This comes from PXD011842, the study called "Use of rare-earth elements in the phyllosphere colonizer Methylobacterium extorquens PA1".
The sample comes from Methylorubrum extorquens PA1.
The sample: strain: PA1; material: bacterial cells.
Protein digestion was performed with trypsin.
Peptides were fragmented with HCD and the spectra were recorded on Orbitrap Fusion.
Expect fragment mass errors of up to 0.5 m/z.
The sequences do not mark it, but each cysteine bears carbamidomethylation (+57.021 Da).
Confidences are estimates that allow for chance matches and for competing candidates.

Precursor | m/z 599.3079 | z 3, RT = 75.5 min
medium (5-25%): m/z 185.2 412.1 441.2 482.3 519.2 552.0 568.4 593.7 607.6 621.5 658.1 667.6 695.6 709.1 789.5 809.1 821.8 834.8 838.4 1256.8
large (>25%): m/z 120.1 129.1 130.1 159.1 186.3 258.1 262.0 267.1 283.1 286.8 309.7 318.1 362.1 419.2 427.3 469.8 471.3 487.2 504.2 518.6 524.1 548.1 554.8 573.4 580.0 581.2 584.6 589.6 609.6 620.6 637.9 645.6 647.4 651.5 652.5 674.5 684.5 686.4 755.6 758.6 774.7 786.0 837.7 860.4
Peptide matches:
  (+43.01)-APRDPAWVADGIISER (0.30)
  something unlisted (0.70)
Precursor neutral mass: 1794.902 Da
Ions assigned:
| m/z | ion |
|---|---|
| 159.1 | imm. W |
| 419.2 | b7++ |
| 504.2 | y4 or b9++ |
| 573.4 | y10++ |
| 593.7 | prec-H2O+++ |
| 651.5 | b6 |
| 652.5 | b6 isotope |
| 674.5 | y6 |
| 789.5 | y7 |
| 860.4 | y8 |